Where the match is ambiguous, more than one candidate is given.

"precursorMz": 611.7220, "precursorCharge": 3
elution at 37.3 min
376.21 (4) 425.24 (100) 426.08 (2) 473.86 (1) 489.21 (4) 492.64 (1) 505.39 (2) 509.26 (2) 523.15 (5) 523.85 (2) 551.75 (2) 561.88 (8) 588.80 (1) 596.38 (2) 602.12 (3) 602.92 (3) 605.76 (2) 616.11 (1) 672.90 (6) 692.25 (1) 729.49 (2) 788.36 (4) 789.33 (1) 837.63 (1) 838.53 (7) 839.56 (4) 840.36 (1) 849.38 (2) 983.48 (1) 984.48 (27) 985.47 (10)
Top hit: [+229.1629]-K[+229.1629]FDPVGEILK[+229.1629] (prob. 99%)
Chemical formula: C78[13C]12H148N15[15N]3O21 | Matched intensity: 76% | Protein match: Little elongation complex subunit 2 (ICE2, Q659A1)
Assignments: [(376.21, "y1"), (425.24, "b3 2+"), (489.21, "y2"), (523.15, "b5 2+"), (672.90, "b8 2+"), (729.49, "b9 2+"), (788.36, "y5"), (789.33, "y5 isotope"), (984.48, "y7"), (985.47, "y7 isotope")]

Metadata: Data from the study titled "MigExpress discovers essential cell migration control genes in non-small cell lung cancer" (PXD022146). The analysed material came from Homo sapiens. Sample details: material: cultured cells (cell lysate); medium: RPMI with 10% FBS. Enzymatic digestion was performed using trypsin. Mass spectrometer Orbitrap Fusion Lumos, fragmentation CID. MS2 resolution: low (0.5 m/z tolerance).